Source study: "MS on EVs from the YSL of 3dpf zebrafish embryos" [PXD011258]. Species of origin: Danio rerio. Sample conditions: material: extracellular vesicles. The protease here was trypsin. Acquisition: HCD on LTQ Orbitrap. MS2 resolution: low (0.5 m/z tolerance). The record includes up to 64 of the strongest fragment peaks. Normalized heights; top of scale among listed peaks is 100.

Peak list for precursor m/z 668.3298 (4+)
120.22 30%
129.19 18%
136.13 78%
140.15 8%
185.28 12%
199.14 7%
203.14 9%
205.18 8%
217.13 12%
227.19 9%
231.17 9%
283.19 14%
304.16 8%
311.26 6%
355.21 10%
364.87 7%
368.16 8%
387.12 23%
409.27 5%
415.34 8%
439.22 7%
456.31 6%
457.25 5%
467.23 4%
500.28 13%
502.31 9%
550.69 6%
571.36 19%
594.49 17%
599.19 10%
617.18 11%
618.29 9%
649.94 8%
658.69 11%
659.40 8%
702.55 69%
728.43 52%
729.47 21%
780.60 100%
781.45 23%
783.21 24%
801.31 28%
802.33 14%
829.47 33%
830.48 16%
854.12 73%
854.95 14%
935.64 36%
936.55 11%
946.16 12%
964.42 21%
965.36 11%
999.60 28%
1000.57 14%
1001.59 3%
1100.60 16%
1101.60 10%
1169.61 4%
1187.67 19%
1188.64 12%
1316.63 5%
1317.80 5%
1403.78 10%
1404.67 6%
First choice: ETPEC(+57.02)LAYFGVSESTGLTPEQVKK
Chance of being right: 0.99
Modifications: carbamidomethylation on C5
Formula: C117H184N28O41S
Calculated mass: 2669.2894 Da
Bonds covered: 13 of 23
Taxon: Danio rerio
Precursor neutral mass: 2669.290 Da
Stretches of unproven order: E1-T2, P3-C5, L6-A7, G10-V11, G16-L17, P19-E20, Q21-K24
Assigned peaks: y4 502.31, y6 728.43, y6++ 364.87, y7 829.47, y7++ 415.34, y9 999.60, y9++ 500.28, y10 1100.60, y10++ 550.69, y11 1187.67, y11++ 594.49, y12 1316.63, y12++ 658.69, y13 1403.78, y13++ 702.55, y15++ 780.60, y16++ 854.12, y17++ 935.64, b2 231.17, b5 617.18, b7 801.31, b8 964.42, y11-H2O 1169.61, y12-H2O++ 649.94, b4-H2O 439.22, b5-H2O 599.19, a2 203.14, imm. F 120.22, imm. Y 136.13, y6 isotope 729.47, b7 isotope 802.33, y7 isotope 830.48, b8 isotope 965.36, y9 isotope 1000.57, y10 isotope 1101.60, y11 isotope 1188.64, y12 isotope 1317.80, y13 isotope 1404.67